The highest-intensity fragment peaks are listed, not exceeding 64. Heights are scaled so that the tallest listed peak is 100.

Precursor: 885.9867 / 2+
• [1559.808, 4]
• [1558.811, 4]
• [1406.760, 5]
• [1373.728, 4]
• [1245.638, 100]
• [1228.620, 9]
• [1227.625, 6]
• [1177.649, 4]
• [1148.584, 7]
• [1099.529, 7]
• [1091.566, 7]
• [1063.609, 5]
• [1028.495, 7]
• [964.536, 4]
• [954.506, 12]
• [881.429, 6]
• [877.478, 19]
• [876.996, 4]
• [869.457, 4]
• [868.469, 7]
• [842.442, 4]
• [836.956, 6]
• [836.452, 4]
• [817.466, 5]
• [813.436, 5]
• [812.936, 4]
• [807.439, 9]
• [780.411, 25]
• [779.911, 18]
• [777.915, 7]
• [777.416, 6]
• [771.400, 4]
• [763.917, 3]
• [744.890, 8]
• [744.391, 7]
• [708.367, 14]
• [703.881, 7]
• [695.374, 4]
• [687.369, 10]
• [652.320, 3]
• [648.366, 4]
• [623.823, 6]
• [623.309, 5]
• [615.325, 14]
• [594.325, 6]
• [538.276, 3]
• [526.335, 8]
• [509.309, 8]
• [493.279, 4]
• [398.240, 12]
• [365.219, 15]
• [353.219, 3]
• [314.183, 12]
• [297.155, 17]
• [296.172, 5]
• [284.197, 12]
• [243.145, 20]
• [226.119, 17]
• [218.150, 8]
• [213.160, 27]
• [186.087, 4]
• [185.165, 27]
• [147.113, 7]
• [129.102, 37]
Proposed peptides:
  VIANKPGHFVNTQFAK [99%]
PTMs: none
Molecular formula: C82H127N23O21
Monoisotopic mass: 1769.9577 Da
Matched intensity: 83%
Bond coverage: 15 of 15
Protein: Multifunctional fusion protein (fabZ, F0RCQ3)
Protein's organism: Cellulophaga lytica
Order not shown by the fragments: none
Identified fragments:
129.102  y1-H2O
147.113  y1
185.165  a2
186.087  AN internal
213.160  b2
218.150  y2
243.145  NK internal
284.197  b3
314.183  ANK internal
365.219  y3
398.240  b4
493.279  y4
509.309  b5-NH3
526.335  b5
538.276  PGHFV internal
594.325  y5
652.320  PGHFVN internal
687.369  y12(2+)
695.374  b13-NH3(2+)
703.881  b13(2+)
708.367  y6
744.391  y13(2+)
744.890  y13(2+) iso1
771.400  y14-NH3(2+)
777.416  b14(2+)
777.915  b14(2+) iso1
779.911  y14(2+)
780.411  y14(2+) iso1
807.439  y7
812.936  b15(2+)
813.436  b15(2+) iso1
817.466  b8
836.452  y15(2+)
836.956  y15(2+) iso1
877.478  p-NH3(2+)
954.506  y8
964.536  b9
1063.609  b10
1091.566  y9
1148.584  y10
1177.649  b11
1227.625  y11-H2O
1228.620  y11-NH3
1245.638  y11
1373.728  y12
1406.760  b13
1558.811  y14
1559.808  y14 iso1

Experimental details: The study's record names Cellulophaga lytica and Pseudosulfitobacter pseudonitzschiae. Sample details: material: cells from agar colonies; medium: RMAR agar (1.2% agar). Digestion was done with trypsin. The peptide ions were fragmented by HCD; the mass spectrometer was Orbitrap Exploris 480.